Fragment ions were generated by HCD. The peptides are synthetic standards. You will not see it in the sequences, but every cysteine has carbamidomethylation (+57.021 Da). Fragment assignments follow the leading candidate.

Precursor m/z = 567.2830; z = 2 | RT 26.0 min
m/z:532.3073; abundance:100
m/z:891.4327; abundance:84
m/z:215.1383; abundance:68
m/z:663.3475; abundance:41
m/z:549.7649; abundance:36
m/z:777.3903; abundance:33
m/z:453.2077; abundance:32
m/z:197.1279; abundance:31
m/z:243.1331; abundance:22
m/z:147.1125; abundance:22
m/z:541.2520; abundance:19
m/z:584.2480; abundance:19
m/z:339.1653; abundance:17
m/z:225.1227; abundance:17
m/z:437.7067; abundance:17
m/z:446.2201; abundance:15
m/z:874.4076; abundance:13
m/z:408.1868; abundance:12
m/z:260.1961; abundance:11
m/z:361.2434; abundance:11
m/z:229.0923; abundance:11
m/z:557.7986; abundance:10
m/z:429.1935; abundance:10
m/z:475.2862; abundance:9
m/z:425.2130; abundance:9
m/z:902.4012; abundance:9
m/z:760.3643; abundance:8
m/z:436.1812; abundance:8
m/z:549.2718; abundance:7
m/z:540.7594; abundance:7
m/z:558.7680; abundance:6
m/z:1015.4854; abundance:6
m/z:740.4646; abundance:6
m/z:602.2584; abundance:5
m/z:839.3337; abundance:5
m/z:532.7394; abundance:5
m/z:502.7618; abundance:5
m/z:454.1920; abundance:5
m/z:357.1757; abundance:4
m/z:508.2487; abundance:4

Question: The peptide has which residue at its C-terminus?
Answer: Lysine (K).

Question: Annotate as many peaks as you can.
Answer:
  147.1125 y1+ +K
  260.1961 y2+ +L
  361.2434 y3+ +T
  475.2862 y4+ +N
  532.3073 y5+ +G
  663.3475 y6+ +M
  777.3903 y7+ +N
  891.4327 y8+ +N
  446.2201 y8++
  502.7618 y9++ +I
  243.1331 b2+ +EI
  357.1757 b3+ +N
  602.2584 b5+ +NM
  760.3643 y7-NH3+
  874.4076 y8-NH3+
  437.7067 y8-NH3++
  225.1227 b2-H2O+
  339.1653 b3-H2O+
  453.2077 b4-H2O+
  454.1920 b4-NH3+
  584.2480 b5-H2O+
  215.1383 a2+
  558.7680 precursor-NH3++
  229.0923 int(NN)

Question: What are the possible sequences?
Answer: EINNMGNTLK
Probability: 99%
Could also be: n/a

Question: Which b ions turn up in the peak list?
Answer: b2, b3 and b5.